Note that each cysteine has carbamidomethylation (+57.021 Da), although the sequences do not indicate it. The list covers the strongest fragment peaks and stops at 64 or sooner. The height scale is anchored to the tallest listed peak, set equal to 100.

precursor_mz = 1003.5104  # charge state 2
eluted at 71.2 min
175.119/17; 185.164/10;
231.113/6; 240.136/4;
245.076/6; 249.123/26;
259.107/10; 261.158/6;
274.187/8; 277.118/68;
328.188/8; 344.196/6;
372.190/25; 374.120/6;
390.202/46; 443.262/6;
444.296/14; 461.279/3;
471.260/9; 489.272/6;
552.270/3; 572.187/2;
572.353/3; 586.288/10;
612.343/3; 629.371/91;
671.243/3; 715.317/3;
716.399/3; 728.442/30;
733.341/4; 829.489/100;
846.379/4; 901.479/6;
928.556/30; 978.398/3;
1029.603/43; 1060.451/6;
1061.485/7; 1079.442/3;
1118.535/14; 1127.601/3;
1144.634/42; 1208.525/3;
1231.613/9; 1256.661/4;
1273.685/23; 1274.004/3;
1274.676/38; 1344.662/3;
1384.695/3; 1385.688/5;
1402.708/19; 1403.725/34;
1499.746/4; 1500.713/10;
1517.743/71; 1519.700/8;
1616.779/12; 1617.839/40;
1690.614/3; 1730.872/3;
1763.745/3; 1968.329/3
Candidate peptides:
1) EFLVN[Deamidated]EEDTVTVGQGIVR (secure, 99%)
Modified residues: deamidation on N5; Chemical formula: C87H140N22O32; Monoisotopic mass: 2005.0004 Da; Precursor mass error: +2.9 ppm; Bond coverage: 15 of 17; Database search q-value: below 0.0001; Observed mass: 2005.006 Da; Residues whose order the peaks leave open: E1-F2, G15-I16
Annotated peaks:
* 829.489 = y8+
* 629.371 = y6+
* 1517.743 = y14+
* 277.118 = b2+
* 390.202 = b3+
* 1029.603 = y10+
* 1144.634 = y11+
* 728.442 = y7+
* 928.556 = y9+
* 249.123 = a2+
* 372.190 = b3-H2O+
* 1273.685 = y12+
* 1402.708 = y13+
* 175.119 = y1+
* 444.296 = y4+
* 259.107 = b2-H2O+
* 586.288 = b5-H2O+
* 1500.713 = y14-NH3+
* 471.260 = b4-H2O+
* 274.187 = y2+
* 328.188 = internal LVN[Deamidated]
* 374.120 = internal N[Deamidated]EE
* 245.076 = internal N[Deamidated]E
* 1060.451 = b9-H2O+
* 261.158 = internal FL
* 489.272 = b4+
* 1385.688 = y13-NH3+
* 1256.661 = y12-NH3+
* 733.341 = b6+
* 1499.746 = y14-H2O+
* 572.353 = y5+
* 612.343 = y6-NH3+
* 1127.601 = y11-NH3+
* 461.279 = a4+
* 1384.695 = y13-H2O+

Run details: Source species: Sordaria macrospora. The sample: strain: R19027 (wild type); genotype: wild type; genome: PRJNA391581; material: mycelium; time: 7 days; medium: BMM liquid medium; method: trypsin digestion, pH 8. Digestion protease: trypsin.